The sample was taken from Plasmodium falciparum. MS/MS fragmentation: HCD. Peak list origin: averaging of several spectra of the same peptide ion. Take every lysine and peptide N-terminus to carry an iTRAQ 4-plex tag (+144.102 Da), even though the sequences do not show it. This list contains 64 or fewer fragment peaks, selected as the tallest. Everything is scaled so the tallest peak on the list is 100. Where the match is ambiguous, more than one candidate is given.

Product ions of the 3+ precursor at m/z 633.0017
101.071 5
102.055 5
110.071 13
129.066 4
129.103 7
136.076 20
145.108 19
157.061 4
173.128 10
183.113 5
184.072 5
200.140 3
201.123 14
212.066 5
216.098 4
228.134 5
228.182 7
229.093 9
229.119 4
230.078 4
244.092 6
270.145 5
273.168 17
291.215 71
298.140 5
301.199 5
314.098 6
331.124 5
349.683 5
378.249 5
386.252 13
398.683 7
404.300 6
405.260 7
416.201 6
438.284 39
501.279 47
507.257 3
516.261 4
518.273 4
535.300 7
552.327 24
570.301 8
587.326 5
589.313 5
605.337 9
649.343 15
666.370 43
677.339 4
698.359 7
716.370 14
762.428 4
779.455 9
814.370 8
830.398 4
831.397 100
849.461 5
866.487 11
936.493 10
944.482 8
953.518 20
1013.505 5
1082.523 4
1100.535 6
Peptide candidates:
- QLDSQDISSLNNFK	confident
Formula: C76[13C]6H133N21[15N]2O28
Theoretical neutral mass: 1895.9832 Da
Matched peaks:
101.071 5 immonium Q
102.055 5 unassigned
110.071 13 unassigned
129.066 4 unassigned
129.103 7 unassigned
136.076 20 unassigned
145.108 19 intact tag
157.061 4 unassigned
173.128 10 internal IS-CO
183.113 5 internal IS-H2O
184.072 5 unassigned
200.140 3 internal LN-CO
201.123 14 internal IS
212.066 5 unassigned
216.098 4 internal SQ
228.134 5 internal LN
228.182 7 unassigned
229.093 9 internal NN
229.119 4 internal LD
230.078 4 unassigned
244.092 6 internal QD
270.145 5 unassigned
273.168 17 b1
291.215 71 y1
298.140 5 unassigned
301.199 5 unassigned
314.098 6 unassigned
331.124 5 internal DSQ
349.683 5 unassigned
378.249 5 unassigned
386.252 13 b2
398.683 7 unassigned
404.300 6 unassigned
405.260 7 unassigned
416.201 6 unassigned
438.284 39 y2
501.279 47 b3
507.257 3 unassigned
516.261 4 unassigned
518.273 4 unassigned
535.300 7 y3-NH3
552.327 24 y3
570.301 8 b4-H2O
587.326 5 unassigned
589.313 5 unassigned
605.337 9 unassigned
649.343 15 y4-NH3
666.370 43 y4
677.339 4 unassigned
698.359 7 b5-H2O
716.370 14 b5
762.428 4 y5-NH3
779.455 9 y5
814.370 8 b6-NH3
830.398 4 unassigned
831.397 100 b6
849.461 5 y6-NH3
866.487 11 y6
936.493 10 y7-NH3
944.482 8 b7
953.518 20 y7
1013.505 5 b8-H2O
1082.523 4 unassigned
1100.535 6 b9-H2O